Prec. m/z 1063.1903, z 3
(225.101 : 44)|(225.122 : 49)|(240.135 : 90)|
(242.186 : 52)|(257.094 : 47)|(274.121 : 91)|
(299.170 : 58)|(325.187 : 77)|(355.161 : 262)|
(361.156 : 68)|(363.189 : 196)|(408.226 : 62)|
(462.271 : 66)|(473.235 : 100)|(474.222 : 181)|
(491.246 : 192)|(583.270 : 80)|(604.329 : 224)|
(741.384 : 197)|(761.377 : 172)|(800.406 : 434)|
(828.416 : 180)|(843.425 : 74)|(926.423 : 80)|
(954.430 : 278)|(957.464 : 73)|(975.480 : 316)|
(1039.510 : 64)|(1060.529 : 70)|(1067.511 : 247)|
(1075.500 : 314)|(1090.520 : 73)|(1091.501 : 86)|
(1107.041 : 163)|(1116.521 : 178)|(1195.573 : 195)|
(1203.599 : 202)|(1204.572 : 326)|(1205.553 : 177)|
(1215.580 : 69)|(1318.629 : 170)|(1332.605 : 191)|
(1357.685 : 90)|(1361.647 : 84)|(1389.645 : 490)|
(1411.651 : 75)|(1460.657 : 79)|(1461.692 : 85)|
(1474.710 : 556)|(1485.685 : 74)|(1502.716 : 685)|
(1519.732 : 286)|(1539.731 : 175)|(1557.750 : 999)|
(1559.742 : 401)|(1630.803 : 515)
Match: IC[+57.0215]SMLRQGEEQGLKPAADLDFSHIQSEK
Match confidence: 99%
Other candidates: none
Elemental formula: C135H219N39O46S2 | Mass error: +1.7 ppm | Share of listed intensity explained: 67% | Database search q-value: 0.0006 | Protein match: Arginine--tRNA ligase (argS, P46906) | Protein's organism: Bacillus subtilis
Annotation: {"1557.750": "y14", "1502.716": "b13", "1474.710": "a13", "1630.803": "b14", "1389.645": "b12", "975.480": "y8", "1075.500": "b9", "355.161": "int(PAAD)", "604.329": "y5", "1203.599": "y10", "741.384": "y6", "363.189": "y3", "491.246": "y4", "1332.605": "b11", "474.222": "y4-NH3", "828.416": "y7", "1539.731": "y14-H2O", "761.377": "b6", "1318.629": "y11", "1107.041": "b20 2+", "473.235": "y4-H2O", "274.121": "b2", "240.135": "int(PAA)", "583.270": "int(PAADLD)", "843.425": "y15 2+", "1485.685": "b13-NH3", "1090.520": "y9", "957.464": "y8-H2O", "1215.580": "b22-NH3 2+", "361.156": "b3", "299.170": "int(QGL)", "242.186": "int(LK)"}

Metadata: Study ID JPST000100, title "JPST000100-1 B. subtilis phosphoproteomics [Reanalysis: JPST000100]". In terms of species, the sample is from Bacillus subtilis. Bacterial protein digestion, phosphopeptide enrichment, LC-MS/MS on a TripleTOF 5600. Conditions of this sample: extract: phosphopeptide enrichment. The protease used was trypsin. The instrument in this experiment was TripleTOF 5600.